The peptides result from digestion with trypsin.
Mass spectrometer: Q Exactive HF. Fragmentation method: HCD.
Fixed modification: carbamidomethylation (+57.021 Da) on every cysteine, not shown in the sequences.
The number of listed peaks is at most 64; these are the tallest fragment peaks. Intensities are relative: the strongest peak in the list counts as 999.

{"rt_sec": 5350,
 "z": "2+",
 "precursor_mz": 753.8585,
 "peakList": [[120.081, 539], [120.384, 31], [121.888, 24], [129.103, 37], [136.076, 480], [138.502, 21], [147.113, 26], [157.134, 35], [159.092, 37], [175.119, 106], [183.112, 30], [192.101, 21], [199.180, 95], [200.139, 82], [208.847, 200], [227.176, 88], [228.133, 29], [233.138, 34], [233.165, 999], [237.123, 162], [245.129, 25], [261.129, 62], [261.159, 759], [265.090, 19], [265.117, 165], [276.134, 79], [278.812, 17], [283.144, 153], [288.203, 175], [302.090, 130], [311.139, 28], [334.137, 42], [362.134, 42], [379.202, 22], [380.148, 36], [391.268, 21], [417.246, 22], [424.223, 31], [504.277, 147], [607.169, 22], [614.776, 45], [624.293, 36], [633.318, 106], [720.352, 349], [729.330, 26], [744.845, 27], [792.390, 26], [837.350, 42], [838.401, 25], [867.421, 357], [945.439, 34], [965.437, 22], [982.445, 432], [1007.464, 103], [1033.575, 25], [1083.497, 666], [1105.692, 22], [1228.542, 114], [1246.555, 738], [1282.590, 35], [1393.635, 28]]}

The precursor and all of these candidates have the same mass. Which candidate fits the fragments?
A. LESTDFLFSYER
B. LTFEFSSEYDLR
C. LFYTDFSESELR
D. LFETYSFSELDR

C fits best.

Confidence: 99%
Fragment ions: 120.081 immonium F; 136.076 immonium Y; 175.119 y1; 233.165 a2; 237.123 internal YT-CO; 261.159 b2; 265.117 internal YT; 283.144 internal FY-CO; 288.203 y2; 311.139 internal FY; 362.134 internal YTD-H2O; 380.148 internal YTD; 417.246 y3; 424.223 b3; 504.277 y4; 614.776 y10-H2O++; 633.318 y5; 720.352 y6; 867.421 y7; 982.445 y8; 1083.497 y9; 1228.542 y10-H2O; 1246.555 y10; 1393.635 y11